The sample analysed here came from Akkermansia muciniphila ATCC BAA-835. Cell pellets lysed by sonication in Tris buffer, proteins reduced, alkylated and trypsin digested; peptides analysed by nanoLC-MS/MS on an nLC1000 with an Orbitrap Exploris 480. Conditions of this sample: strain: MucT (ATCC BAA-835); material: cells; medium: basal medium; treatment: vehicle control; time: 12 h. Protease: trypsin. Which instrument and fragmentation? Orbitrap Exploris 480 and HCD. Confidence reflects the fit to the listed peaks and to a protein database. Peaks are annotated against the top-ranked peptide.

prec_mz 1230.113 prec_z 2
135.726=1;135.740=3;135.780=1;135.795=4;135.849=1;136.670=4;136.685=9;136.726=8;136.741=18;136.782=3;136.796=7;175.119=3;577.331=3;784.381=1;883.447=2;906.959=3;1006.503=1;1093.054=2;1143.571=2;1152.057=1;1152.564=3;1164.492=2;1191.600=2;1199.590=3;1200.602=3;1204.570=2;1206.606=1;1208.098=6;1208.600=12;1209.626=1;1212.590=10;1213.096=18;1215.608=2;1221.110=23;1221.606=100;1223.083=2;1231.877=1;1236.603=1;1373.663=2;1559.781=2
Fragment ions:
  175.119 y1
  577.331 y5
  784.381 b7
  883.447 b8
  906.959 y16^2
  1006.503 y18^2
  1206.606 b11
  1221.110 precursor-H2O^2
  1221.606 precursor-NH3^2
  1236.603 y11-NH3
  1373.663 y12-NH3
Best candidate: QFATAQHVSVHGYNGRETLTSR
Probability: 90%
Elemental formula: C105H163N35O34
Calculated mass: 2458.2102 Da
Explained intensity: 51%
Bonds covered: 7 of 21
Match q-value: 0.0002
Protein match: Uncharacterized protein (Amuc_1656, B2UM31)
Residues: 52-73
Measured neutral mass: 2458.211 Da
Order taken from the database: Q1-T4, A5-Q6, S9-H11, G12-E17, T18-S21